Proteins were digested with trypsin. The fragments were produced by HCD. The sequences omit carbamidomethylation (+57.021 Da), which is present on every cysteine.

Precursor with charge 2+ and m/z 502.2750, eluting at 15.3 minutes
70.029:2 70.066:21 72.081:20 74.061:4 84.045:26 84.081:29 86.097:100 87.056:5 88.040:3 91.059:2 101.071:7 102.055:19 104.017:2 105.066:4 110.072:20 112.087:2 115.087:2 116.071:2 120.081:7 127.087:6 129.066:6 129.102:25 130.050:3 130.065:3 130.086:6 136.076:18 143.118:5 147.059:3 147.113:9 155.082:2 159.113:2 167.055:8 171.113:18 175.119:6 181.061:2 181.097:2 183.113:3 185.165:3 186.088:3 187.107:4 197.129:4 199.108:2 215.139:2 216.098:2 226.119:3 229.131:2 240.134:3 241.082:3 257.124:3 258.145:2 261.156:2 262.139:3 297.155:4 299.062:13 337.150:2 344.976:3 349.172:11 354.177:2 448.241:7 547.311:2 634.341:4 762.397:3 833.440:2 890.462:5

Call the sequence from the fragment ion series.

Precursor (2+) at m/z 502.2750: neutral mass 1002.535 Da.

y series from the C-terminal end, starting value H2O + H+ (19.018):
y1 147.113: +128.095 = K
y2 262.139: +115.026 = D
y3 349.172: +87.033 = S
y4 448.241: +99.069 = V
y5 547.311: +99.070 = V
y6 634.341: +87.030 = S
y(n) 762.397: +128.056 = perhaps Q, or A + G (order unknown)
y(n) 833.440: +71.043 = A
y(n) 890.462: +57.022 = G
Last y ion to whole peptide (MH+): 113.08 = L/I

What the steps support is LGA{128.056}SVVSDK; they leave the rest open. Any L could be I.

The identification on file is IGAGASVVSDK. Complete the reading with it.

128.056 = GA (calculated 128.059)
The whole peptide comes to 1002.535 Da, against 1002.535 measured.

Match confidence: 99%
Identified fragments: 72.081: Imm-V; 84.081: Imm-K-NH3; 86.097: Imm-L/I; 88.040: Imm-D; 129.102: y_1-H2O; 130.086: y_1-NH3; 143.118: a_2; 147.113: y_1; 171.113: b_2; 186.088: GAG internal; 216.098: GAS internal; 240.134: ASV-H2O internal; 257.124: GAGA internal; 258.145: ASV internal; 262.139: y_2; 349.172: y_3; 448.241: y_4; 547.311: y_5; 634.341: y_6; 762.397: y_8; 833.440: y_9; 890.462: y_10